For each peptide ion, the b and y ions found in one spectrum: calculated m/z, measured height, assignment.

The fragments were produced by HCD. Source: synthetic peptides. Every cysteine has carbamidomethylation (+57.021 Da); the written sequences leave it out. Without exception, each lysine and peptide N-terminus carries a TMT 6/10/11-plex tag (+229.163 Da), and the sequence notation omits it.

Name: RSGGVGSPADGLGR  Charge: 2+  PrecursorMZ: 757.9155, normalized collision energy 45
-----
<p m="175.1190" h="57.0"/> y1+
<p m="232.1404" h="6.0"/> y2+
<p m="386.2713" h="9.0"/> b1+
<p m="402.2459" h="100.0"/> y4+
<p m="415.7377" h="7.0"/> b7++
<p m="499.7827" h="4.0"/> b9++
<p m="517.2729" h="4.0"/> y5+
<p m="557.2961" h="17.0"/> b10++
<p m="585.8069" h="6.0"/> b11++
<p m="588.3100" h="3.0"/> y6+
<p m="685.3628" h="6.0"/> y7+
<p m="743.4362" h="4.0"/> b6+
<p m="829.4163" h="4.0"/> y9+
<p m="830.4682" h="3.0"/> b7+
<p m="998.5580" h="3.0"/> b9+
<p m="1113.5850" h="22.0"/> b10+
<p m="1129.5596" h="8.0"/> y13+
<p m="1170.6064" h="5.0"/> b11+
-----

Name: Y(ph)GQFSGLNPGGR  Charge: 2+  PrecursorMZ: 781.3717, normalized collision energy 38
-----
<p m="175.1190" h="31.0"/> y1+
<p m="232.1404" h="9.0"/> y2+
<p m="289.1619" h="6.0"/> y3+
<p m="386.2146" h="100.0"/> y4+
<p m="473.1999" h="28.0"/> b1+
<p m="500.2576" h="24.0"/> y5+
<p m="530.2213" h="11.0"/> b2+
<p m="613.3416" h="7.0"/> y6+
<p m="658.2799" h="29.0"/> b3+
<p m="670.3631" h="18.0"/> y7+
<p m="757.3951" h="22.0"/> y8+
<p m="805.3483" h="18.0"/> b4+
<p m="892.3804" h="8.0"/> b5+
<p m="904.4636" h="15.0"/> y9+
<p m="949.4018" h="19.0"/> b6+
<p m="1032.5221" h="5.0"/> y10+
<p m="1062.4858" h="17.0"/> b7+
<p m="1089.5436" h="21.0"/> y11+
<p m="1176.5288" h="44.0"/> b8+
<p m="1387.6245" h="9.0"/> b11+
-----

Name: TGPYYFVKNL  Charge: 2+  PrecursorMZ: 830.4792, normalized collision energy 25
-----
<p m="331.2179" h="54.0"/> b1+
<p m="388.2393" h="40.0"/> b2+
<p m="603.4027" h="36.0"/> y3+
<p m="648.3555" h="15.0"/> b4+
<p m="665.3738" h="11.0"/> y9++
<p m="707.9104" h="100.0"/> b8++
<p m="764.9318" h="75.0"/> b9++
<p m="811.4188" h="22.0"/> b5+
<p m="849.5396" h="34.0"/> y5+
<p m="958.4872" h="21.0"/> b6+
<p m="1012.6029" h="19.0"/> y6+
<p m="1057.5555" h="22.0"/> b7+
<p m="1272.7190" h="17.0"/> y8+
<p m="1329.7405" h="39.0"/> y9+
-----

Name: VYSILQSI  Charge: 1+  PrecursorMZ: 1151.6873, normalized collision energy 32
-----
<p m="219.1339" h="3.0"/> y2+
<p m="329.2386" h="46.0"/> b1+
<p m="492.3019" h="43.0"/> b2+
<p m="579.3340" h="100.0"/> b3+
<p m="692.4180" h="95.0"/> b4+
<p m="805.5021" h="79.0"/> b5+
<p m="933.5607" h="46.0"/> b6+
<p m="1020.5927" h="16.0"/> b7+
-----

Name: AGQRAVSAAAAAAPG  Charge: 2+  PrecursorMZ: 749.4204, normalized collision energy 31
-----
<p m="173.0921" h="49.0"/> y2+
<p m="244.1292" h="9.0"/> y3+
<p m="485.7852" h="1.0"/> b8++
<p m="521.3038" h="4.0"/> b9++
<p m="556.8223" h="15.0"/> b10++
<p m="592.3409" h="44.0"/> b11++
<p m="627.8594" h="97.0"/> b12++
<p m="663.3780" h="100.0"/> b13++
<p m="1041.6002" h="1.0"/> b9+
<p m="1112.6373" h="2.0"/> b10+
<p m="1183.6744" h="2.0"/> b11+
<p m="1254.7115" h="6.0"/> b12+
<p m="1325.7487" h="16.0"/> b13+
-----

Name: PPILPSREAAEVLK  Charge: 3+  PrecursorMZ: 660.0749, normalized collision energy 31
-----
<p m="294.7177" h="3.5"/> y3++
<p m="327.2230" h="4.7"/> b1+
<p m="376.2757" h="57.7"/> y1+
<p m="489.3598" h="36.5"/> y2+
<p m="495.8185" h="23.5"/> b7++
<p m="537.3598" h="12.9"/> b3+
<p m="560.3398" h="12.9"/> b8++
<p m="572.8480" h="2.4"/> y8++
<p m="588.4282" h="31.8"/> y3+
<p m="595.8584" h="5.9"/> b9++
<p m="631.3770" h="11.8"/> b10++
<p m="650.4438" h="42.4"/> b4+
<p m="664.8904" h="21.2"/> y10++
<p m="695.8983" h="41.2"/> b11++
<p m="717.4708" h="20.0"/> y4+
<p m="721.4324" h="9.4"/> y11++
<p m="745.4324" h="21.2"/> b12++
<p m="777.9745" h="4.7"/> y12++
<p m="788.5079" h="15.3"/> y5+
<p m="801.9745" h="23.5"/> b13++
<p m="826.5009" h="100.0"/> y13++
<p m="859.5450" h="14.1"/> y6+
<p m="988.5876" h="16.5"/> y7+
<p m="1328.7736" h="3.5"/> y10+
-----

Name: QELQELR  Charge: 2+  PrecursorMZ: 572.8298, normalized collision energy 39
-----
<p m="175.1190" h="71.0"/> y1+
<p m="288.2030" h="100.0"/> y2+
<p m="358.2288" h="22.0"/> b1+
<p m="417.2456" h="3.0"/> y3+
<p m="487.2714" h="38.0"/> b2+
<p m="545.3042" h="3.0"/> y4+
<p m="600.3555" h="26.0"/> b3+
<p m="658.3882" h="10.0"/> y5+
<p m="728.4140" h="23.0"/> b4+
<p m="787.4308" h="6.0"/> y6+
<p m="857.4566" h="27.0"/> b5+
-----

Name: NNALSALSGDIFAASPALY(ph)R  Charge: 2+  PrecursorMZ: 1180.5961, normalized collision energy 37
-----
<p m="175.1190" h="48.0"/> y1+
<p m="344.2131" h="48.0"/> b1+
<p m="418.1486" h="17.0"/> y2+
<p m="458.2561" h="61.0"/> b2+
<p m="529.2932" h="100.0"/> b3+
<p m="531.2327" h="14.0"/> y3+
<p m="642.3773" h="87.0"/> b4+
<p m="699.3226" h="72.0"/> y5+
<p m="729.4092" h="60.0"/> b5+
<p m="786.3546" h="38.0"/> y6+
<p m="800.4464" h="64.0"/> b6+
<p m="857.3917" h="21.0"/> y7+
<p m="913.5305" h="50.0"/> b7+
<p m="928.4288" h="25.0"/> y8+
<p m="1000.5625" h="15.0"/> b8+
<p m="1075.4972" h="21.0"/> y9+
<p m="1172.6108" h="74.0"/> b10+
<p m="1188.5813" h="51.0"/> y10+
<p m="1285.6949" h="19.0"/> b11+
<p m="1360.6296" h="14.0"/> y12+
<p m="1432.7633" h="19.0"/> b12+
<p m="1447.6617" h="26.0"/> y13+
<p m="1574.8376" h="13.0"/> b14+
<p m="1661.8696" h="16.0"/> b15+
<p m="1718.8149" h="17.0"/> y16+
-----